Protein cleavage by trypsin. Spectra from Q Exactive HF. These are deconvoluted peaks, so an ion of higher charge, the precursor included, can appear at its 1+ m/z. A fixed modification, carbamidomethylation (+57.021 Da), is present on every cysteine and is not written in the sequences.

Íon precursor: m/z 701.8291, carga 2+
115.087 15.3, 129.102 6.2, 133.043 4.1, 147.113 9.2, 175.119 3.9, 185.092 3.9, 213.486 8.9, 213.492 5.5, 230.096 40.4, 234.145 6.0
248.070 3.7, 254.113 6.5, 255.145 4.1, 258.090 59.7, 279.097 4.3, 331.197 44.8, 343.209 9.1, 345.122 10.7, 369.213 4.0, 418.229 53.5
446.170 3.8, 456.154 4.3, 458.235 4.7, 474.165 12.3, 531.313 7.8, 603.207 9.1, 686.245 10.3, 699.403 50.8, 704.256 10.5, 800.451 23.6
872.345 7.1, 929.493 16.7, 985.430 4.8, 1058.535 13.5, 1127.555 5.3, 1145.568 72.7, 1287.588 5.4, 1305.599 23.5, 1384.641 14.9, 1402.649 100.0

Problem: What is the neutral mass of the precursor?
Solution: 1401.644 Da; that is (m/z − 1.00728) times 2.

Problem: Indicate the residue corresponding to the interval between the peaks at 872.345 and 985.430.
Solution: A difference of 113.085 is observed; it matches leucine or isoleucine (L/I), residue mass 113.084.

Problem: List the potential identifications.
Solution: PCSEETPAISPSK, 0.99

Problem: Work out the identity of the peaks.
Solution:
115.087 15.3 unknown, 129.102 6.2 y1-18, 133.043 4.1 C(cam) immonium, 147.113 9.2 y1, 175.119 3.9 unknown, 185.092 3.9 internal SP, 213.486 8.9 unknown, 213.492 5.5 unknown, 230.096 40.4 a2, 234.145 6.0 y2
248.070 3.7 internal CS, 254.113 6.5 unknown, 255.145 4.1 unknown, 258.090 59.7 b2, 279.097 4.3 unknown, 331.197 44.8 y3, 343.209 9.1 unknown, 345.122 10.7 b3, 369.213 4.0 internal PAIS, 418.229 53.5 y4
446.170 3.8 a4, 456.154 4.3 b4-18, 458.235 4.7 unknown, 474.165 12.3 b4, 531.313 7.8 y5, 603.207 9.1 b5, 686.245 10.3 b6-18, 699.403 50.8 y7, 704.256 10.5 b6, 800.451 23.6 y8
872.345 7.1 b8, 929.493 16.7 y9, 985.430 4.8 b9, 1058.535 13.5 y10, 1127.555 5.3 y11-18, 1145.568 72.7 y11, 1287.588 5.4 y12-18, 1305.599 23.5 y12, 1384.641 14.9 unknown, 1402.649 100.0 parent

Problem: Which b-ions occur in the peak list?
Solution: b2, b3, b4, b5, b6, b8 and b9.